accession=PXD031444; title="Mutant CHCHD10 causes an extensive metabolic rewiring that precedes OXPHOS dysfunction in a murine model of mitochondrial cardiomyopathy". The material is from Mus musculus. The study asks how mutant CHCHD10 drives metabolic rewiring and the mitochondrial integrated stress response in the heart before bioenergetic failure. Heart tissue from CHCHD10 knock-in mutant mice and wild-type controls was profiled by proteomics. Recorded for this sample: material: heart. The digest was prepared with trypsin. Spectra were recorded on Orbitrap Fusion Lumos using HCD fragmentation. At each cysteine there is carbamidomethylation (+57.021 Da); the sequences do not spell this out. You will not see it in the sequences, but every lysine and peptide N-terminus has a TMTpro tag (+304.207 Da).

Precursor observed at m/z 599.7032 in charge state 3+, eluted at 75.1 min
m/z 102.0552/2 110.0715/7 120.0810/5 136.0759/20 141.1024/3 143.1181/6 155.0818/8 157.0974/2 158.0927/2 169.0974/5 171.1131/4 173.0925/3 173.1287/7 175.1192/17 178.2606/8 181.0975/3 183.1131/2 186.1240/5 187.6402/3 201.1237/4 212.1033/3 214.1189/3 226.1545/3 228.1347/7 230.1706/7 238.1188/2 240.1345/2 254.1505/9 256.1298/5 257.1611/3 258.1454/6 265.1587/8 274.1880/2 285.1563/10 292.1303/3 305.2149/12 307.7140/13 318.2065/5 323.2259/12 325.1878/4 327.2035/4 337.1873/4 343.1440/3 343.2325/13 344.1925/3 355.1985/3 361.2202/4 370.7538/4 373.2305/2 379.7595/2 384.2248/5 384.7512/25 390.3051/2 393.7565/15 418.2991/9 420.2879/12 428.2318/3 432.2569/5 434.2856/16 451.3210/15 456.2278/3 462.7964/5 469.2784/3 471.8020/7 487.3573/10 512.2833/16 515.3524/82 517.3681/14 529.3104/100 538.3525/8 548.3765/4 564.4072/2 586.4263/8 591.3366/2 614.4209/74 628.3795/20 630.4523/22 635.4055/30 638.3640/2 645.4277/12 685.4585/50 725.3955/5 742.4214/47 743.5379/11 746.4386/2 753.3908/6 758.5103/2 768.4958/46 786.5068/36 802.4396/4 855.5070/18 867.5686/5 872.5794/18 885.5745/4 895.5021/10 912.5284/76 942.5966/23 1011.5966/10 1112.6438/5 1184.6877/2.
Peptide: PLVATVGLNVPASVR 99%
PTMs: only the fixed ones; Elemental formula: C75[13C]7H142N20[15N]2O22; Mass error: +1.8 ppm; Intensity explained: 67%; Cleavages seen: 13 of 14; Stretches of unproven order: P1-L2
Matched peaks:
- int(PA-CO), 141.10
- int(VA-CO), 143.12
- int(AT-H2O), 155.08
- int(VG), 157.10
- y1-NH3, 158.09
- int(PA), 169.10
- int(VA), 171.11
- int(AT), 173.09
- int(TV-CO), 173.13
- y1, 175.12
- int(TV-H2O), 183.11
- int(NV-CO), 186.12
- int(TV), 201.12
- int(NV), 214.12
- int(LN), 228.13
- int(PAS-H2O), 238.12
- int(TVG-H2O), 240.13
- int(PAS), 256.13
- y2-NH3, 257.16
- int(TVG), 258.15
- y5(2+), 265.16
- y2, 274.19
- int(GLN), 285.16
- whole tag, 305.21
- int(LNV), 327.20
- y3-NH3, 344.19
- int(VPAS), 355.20
- y3, 361.22
- int(VGLN), 384.22
- y4, 432.26
- a2, 487.36
- y5-NH3, 512.28
- b2, 515.35
- y5, 529.31
- a3, 586.43
- b3, 614.42
- y6, 628.38
- b4, 685.46
- y7-NH3, 725.40
- y7, 742.42
- a5, 758.51
- b5-H2O, 768.50
- b5, 786.51
- y8, 855.51
- b6-H2O, 867.57
- b6, 885.57
- y9-NH3, 895.50
- y9, 912.53
- b7, 942.60
- y10, 1011.60
- y11, 1112.64